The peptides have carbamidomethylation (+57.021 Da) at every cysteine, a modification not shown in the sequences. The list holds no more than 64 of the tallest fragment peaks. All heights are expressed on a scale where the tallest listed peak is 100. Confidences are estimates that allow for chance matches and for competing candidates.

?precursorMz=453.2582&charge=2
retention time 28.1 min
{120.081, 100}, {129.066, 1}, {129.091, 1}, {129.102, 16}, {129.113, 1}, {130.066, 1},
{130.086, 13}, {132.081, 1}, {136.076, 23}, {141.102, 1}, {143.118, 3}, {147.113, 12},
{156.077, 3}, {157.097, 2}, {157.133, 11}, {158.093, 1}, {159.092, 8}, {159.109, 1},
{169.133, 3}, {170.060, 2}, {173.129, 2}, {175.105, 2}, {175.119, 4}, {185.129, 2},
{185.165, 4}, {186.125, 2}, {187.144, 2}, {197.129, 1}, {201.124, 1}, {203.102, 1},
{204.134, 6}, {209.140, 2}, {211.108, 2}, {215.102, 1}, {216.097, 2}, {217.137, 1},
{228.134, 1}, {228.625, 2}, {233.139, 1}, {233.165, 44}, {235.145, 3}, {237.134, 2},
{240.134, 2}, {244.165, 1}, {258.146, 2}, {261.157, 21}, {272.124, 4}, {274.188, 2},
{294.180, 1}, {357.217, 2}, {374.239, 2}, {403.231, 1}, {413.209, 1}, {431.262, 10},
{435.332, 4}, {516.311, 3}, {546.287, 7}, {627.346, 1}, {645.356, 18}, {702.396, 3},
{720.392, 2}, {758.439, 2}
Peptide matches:
- FIVDGNLK (near certain)
Mods: none
Formula: C42H68N10O12
Calculated mass: 904.5018 Da
Mass error: +0.0 ppm
Intensity explained: 66%
Precursor neutral mass: 904.502 Da
Ions assigned:
imm(F)	120.08
y1-H2O	129.10
y1-NH3	130.09
y1	147.11
internal VD	215.10
internal NL	228.13
a2	233.17
b2	261.16
internal VDG	272.12
y3	374.24
y4	431.26
y5	546.29
y6-H2O	627.35
y6	645.36
y7	758.44

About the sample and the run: The protease used was trypsin. Peptides were fragmented with HCD and the spectra were recorded on Q Exactive HF.